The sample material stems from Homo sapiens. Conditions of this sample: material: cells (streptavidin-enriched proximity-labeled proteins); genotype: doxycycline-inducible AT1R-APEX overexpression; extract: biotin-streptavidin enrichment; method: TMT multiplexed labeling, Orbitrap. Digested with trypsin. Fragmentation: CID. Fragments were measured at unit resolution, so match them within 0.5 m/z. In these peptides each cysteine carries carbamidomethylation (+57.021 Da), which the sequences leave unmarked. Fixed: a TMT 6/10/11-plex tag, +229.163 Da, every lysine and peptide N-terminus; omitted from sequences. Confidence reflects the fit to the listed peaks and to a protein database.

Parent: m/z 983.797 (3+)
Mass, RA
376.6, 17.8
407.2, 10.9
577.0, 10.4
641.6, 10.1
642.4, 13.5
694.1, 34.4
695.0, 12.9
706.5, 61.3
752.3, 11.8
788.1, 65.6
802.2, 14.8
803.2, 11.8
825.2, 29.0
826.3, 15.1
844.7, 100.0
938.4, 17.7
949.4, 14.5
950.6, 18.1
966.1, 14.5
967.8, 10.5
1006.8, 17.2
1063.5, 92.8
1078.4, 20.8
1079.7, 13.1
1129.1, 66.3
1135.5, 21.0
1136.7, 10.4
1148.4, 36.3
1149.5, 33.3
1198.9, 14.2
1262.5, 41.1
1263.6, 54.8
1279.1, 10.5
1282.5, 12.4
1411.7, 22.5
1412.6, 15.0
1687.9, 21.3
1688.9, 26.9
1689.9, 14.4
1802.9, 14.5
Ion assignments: {"y(3)": 407.2, "y(6)": 694.1, "y(7)": 825.2, "y(8)": 938.4, "y(10)": 1148.4, "y(11)": 1262.5, "b(5)": 802.2, "b(6)": 949.4, "b(7)": 1078.4, "b(8)": 1135.5, "b(9)": 1282.5, "b(10)": 1411.7, "b(10)^2+": 706.5, "b(11)^2+": 788.1, "b(12)": 1687.9, "b(12)^2+": 844.7, "b(15)^2+": 1006.8, "b(16)^2+": 1063.5, "b(19)-H2O^2+ or b(19)-NH3^2+": 1198.9, "y(6) isotope": 695.0, "y(7) isotope": 826.3, "y(10) isotope": 1149.5, "b(10) isotope": 1412.6, "b(12) isotope": 1688.9}
ID: IDQSEFEGFEYINPLLMSAEECV - very high
Modified residues: only the fixed ones; Formula: C128[13C]4H198N27[15N]O44S2; Theoretical neutral mass: 2948.3663 Da; Matched intensity: 71%; Cleavages seen: 13 of 22; From protein: Protein kinase C iota type (PRKCI, P41743); Organism: Homo sapiens; Residues the ladder does not order: I1-E5, P14-L15, S18-E20, E21-V23